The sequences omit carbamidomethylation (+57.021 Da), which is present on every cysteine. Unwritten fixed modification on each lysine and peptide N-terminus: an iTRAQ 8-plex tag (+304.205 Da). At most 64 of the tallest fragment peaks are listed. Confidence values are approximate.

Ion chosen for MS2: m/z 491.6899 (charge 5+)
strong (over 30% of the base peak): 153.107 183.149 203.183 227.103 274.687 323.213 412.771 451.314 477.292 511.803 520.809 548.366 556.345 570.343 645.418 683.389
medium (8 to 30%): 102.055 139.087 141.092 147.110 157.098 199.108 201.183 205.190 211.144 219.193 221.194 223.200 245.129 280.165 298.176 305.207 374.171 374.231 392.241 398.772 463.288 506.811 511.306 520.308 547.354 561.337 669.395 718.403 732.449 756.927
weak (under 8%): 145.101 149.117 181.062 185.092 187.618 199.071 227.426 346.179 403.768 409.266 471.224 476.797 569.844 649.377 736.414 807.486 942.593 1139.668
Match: SKESVPEFPLSPPK
Confidence: very high, 99%
Monoisotopic mass: 2453.4298 Da
Explained intensity: 67%
Bonds covered: 11 of 13
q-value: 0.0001
Ion assignments: 451.31 is y1+, 548.37 is y2+, 274.69 is y2++, 645.42 is y3+, 323.21 is y3++, 732.45 is y4+, 942.59 is y6+, 392.24 is b1+, 412.77 is b2++, 477.29 is b3++, 520.81 is b4++, 1139.67 is b5+, 570.34 is b5++, 683.39 is b7++, 756.93 is b8++, 463.29 is y6-NH3++, 649.38 is y9-H2O++, 403.77 is b2-H2O++, 511.80 is b4-H2O++, 561.34 is b5-H2O++, 157.10 is internal SP-CO, 183.15 is internal PL-CO, 185.09 is internal SP, 199.11 is internal PE-CO, 211.14 is internal PL, 227.10 is internal PE, 280.17 is internal PLS-H2O, 298.18 is internal PLS, 102.06 is Imm-E

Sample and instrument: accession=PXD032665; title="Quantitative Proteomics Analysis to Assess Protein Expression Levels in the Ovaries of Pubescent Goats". The sample is from Capra hircus. Recorded for this sample: strain: Anhui white goat; material: ovary; itraq mix: prepubertal and pubertal ovaries. The protease here was trypsin. Source instrument: Q Exactive HF.